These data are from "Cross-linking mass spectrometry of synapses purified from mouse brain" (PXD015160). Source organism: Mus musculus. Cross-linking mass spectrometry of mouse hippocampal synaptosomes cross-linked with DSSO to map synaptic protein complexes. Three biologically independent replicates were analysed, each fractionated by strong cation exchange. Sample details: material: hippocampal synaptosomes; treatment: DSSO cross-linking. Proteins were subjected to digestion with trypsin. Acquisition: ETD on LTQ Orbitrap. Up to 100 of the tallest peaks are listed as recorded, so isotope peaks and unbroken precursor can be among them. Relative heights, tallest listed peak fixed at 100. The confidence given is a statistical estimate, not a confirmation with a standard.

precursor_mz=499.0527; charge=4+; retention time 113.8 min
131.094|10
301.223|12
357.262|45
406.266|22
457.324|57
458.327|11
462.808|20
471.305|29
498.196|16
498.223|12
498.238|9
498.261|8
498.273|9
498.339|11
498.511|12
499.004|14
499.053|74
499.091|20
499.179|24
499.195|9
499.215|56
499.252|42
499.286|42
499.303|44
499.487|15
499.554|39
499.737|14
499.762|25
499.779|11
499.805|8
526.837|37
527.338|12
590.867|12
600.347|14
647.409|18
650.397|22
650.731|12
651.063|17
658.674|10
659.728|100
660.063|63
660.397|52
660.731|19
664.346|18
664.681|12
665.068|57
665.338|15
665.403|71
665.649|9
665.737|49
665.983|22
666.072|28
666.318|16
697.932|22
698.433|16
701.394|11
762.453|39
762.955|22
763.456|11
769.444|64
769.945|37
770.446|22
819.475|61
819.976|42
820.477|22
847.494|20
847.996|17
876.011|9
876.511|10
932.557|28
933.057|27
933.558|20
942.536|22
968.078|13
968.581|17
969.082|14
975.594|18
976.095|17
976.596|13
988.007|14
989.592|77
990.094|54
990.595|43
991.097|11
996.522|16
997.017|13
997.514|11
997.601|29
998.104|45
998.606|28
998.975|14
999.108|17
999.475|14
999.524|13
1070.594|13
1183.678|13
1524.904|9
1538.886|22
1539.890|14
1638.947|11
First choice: LLGRRPTLQQITENLIK - 0.99
Modified residues: none
Theoretical neutral mass: 1992.1844 Da
Share of listed intensity explained: 46%
Bonds covered: 12 of 16
From protein: BMP/retinoic acid-inducible neural-specific protein 3 (Brinp3, Q499E0)
Protein positions: 113-129
Residues the ladder does not order: L1-G3, R5-T7
Interpreted peaks:
m/z 131.094: z1+
m/z 357.262: z3+
m/z 471.305: z4+
m/z 600.347: z5+
m/z 701.394: z6+
m/z 942.536: z8+
m/z 1070.594: z9+
m/z 1183.678: z10+
m/z 769.444: z13++
m/z 847.494: z14++
m/z 301.223: c3+
m/z 457.324: c4+
m/z 406.266: c7++
m/z 462.808: c8++
m/z 526.837: c9++
m/z 590.867: c10++
m/z 697.932: c12++
m/z 762.453: c13++
m/z 819.475: c14++
m/z 876.011: c15++
m/z 932.557: c16++
m/z 1538.886: z13+H+
m/z 499.053: precursor++++
m/z 665.068: precursor+++
m/z 458.327: c4+ iso1
m/z 527.338: c9++ iso1
m/z 665.403: precursor+++ iso1
m/z 665.737: precursor+++ iso2
m/z 666.072: precursor+++ iso3
m/z 698.433: c12++ iso1
m/z 762.955: c13++ iso1
m/z 763.456: c13++ iso2
m/z 769.945: z13++ iso1
m/z 770.446: z13++ iso2
m/z 819.976: c14++ iso1
m/z 820.477: c14++ iso2
m/z 847.996: z14++ iso1
m/z 876.511: c15++ iso1
m/z 933.057: c16++ iso1
m/z 933.558: c16++ iso2
m/z 1539.890: z13+H+ iso1